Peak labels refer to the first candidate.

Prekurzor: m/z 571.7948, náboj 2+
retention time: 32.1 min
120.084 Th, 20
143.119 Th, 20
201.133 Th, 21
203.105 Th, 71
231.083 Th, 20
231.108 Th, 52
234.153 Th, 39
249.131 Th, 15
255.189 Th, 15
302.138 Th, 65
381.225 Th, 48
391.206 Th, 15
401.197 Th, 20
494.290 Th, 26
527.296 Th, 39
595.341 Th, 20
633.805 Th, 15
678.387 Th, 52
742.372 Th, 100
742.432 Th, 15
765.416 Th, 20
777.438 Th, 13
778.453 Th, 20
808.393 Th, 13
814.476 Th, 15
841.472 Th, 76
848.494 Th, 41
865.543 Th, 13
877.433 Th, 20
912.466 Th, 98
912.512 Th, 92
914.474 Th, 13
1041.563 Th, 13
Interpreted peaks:
- 203.105: a2
- 234.153: y2
- 302.138: b3
- 381.225: y3
- 401.197: b4
- 494.290: y4
- 595.341: y5
- 678.387: y6-CH4SO
- 742.372: y6
- 841.472: y7
- 848.494: y8-CH4SO
- 912.466: y8
- 1041.563: y9
Match: TEAVM(+15.99)TIFSK (near certain)
Elemental formula: C50H83N11O17S
Error: +5.4 ppm
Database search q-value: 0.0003
Measured neutral mass: 1141.575 Da
Residues the ladder does not order: S9-K10

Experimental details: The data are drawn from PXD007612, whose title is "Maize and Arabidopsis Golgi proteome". Species listed for the study: Arabidopsis thaliana and Zea mays. The study compares the proteomes of ER and Golgi membranes isolated by flotation centrifugation from etiolated maize coleoptiles and young Arabidopsis leaves, focusing on cell wall synthesis enzymes. Maize Golgi membranes were further separated by free-flow electrophoresis into fractions to examine how the proteins are distributed across them. The sample was digested using trypsin. Instrument = TripleTOF 5600.